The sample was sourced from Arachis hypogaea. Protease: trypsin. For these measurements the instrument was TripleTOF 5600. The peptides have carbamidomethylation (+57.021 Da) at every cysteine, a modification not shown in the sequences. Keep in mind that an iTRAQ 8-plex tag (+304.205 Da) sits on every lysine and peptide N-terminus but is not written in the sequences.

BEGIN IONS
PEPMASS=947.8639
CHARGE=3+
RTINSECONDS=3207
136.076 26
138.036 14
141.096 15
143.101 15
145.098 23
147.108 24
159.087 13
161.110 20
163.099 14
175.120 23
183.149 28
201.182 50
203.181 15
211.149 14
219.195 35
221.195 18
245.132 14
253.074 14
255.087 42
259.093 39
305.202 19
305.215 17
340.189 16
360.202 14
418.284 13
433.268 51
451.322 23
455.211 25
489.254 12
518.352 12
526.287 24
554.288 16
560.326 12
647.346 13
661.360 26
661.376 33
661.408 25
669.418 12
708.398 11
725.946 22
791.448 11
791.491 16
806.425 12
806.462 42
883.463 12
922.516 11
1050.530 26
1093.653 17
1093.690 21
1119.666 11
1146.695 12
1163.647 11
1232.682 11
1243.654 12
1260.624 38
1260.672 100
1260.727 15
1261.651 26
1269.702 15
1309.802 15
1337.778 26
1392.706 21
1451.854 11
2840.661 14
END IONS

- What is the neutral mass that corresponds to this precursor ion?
  Taking the proton mass 1.00728 off the m/z and then multiplying by 3 gives 2840.570 Da.

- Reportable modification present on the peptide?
  No.

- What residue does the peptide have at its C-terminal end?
  R = arginine.

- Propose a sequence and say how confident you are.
    QLDKPFLMPIEDVFSIQGR (0.99)

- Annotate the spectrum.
  * 1260.672 = y11+
* 433.268 = b1+
* 806.462 = y7+
* 661.376 = b3+
* 1050.530 = y9+
* 1337.778 = b6+
* 175.120 = y1+
* 725.946 = b7++
* 1093.690 = b4+
* 305.215 = intact tag
* 554.288 = internal PIEDV
* 340.189 = internal PIE
* 360.202 = y3+
* 560.326 = y5+
* 518.352 = a2+
* 1243.654 = y11-NH3+
* 489.254 = internal PFLM
* 669.418 = b6++
* 1232.682 = b16-H2O++